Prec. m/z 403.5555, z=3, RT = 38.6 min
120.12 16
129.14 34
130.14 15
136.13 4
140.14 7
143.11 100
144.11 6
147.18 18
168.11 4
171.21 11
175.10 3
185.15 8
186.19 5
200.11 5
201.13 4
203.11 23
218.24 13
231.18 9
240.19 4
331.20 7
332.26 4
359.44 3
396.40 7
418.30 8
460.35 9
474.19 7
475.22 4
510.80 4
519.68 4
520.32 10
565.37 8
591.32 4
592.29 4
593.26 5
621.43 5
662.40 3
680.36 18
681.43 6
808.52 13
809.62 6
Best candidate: GITEKDFSLAK
Conf.: 99%
Chemical formula: C54H89N13O18 | Calculated mass: 1207.6449 Da | Explained intensity: 63% | Bond coverage: 8 of 10 | Measured neutral mass: 1207.645 Da | Stretches of unproven order: G1-I2, T3-E4
Assigned peaks:
120.12 16 Imm-F
129.14 34 y1-H2O
130.14 15 ?
136.13 4 ?
140.14 7 ?
143.11 100 a2
144.11 6 ?
147.18 18 y1
168.11 4 ?
171.21 11 b2
175.10 3 ?
185.15 8 ?
186.19 5 ?
200.11 5 ?
201.13 4 ?
203.11 23 ?
218.24 13 y2
231.18 9 ?
240.19 4 ?
331.20 7 y3
332.26 4 ?
359.44 3 ?
396.40 7 ?
418.30 8 y4
460.35 9 y8-H2O 2+
474.19 7 ?
475.22 4 ?
510.80 4 ?
519.68 4 ?
520.32 10 ?
565.37 8 y5
591.32 4 ?
592.29 4 ?
593.26 5 ?
621.43 5 ?
662.40 3 y6-H2O
680.36 18 y6
681.43 6 y6 iso1
808.52 13 y7
809.62 6 y7 iso1

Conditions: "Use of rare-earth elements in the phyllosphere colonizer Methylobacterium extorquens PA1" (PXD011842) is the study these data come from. Origin (species): Methylorubrum extorquens PA1. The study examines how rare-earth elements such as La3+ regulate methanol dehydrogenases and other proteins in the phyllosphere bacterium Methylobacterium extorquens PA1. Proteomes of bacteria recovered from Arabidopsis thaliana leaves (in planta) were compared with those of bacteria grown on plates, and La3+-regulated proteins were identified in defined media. Sample details: strain: PA1; material: bacterial cells; setting: in planta (Arabidopsis thaliana phyllosphere). Enzyme: trypsin. The instrument was Orbitrap Fusion, and the fragmentation method was HCD. Low-resolution MS/MS; allow 0.5 m/z on fragment masses.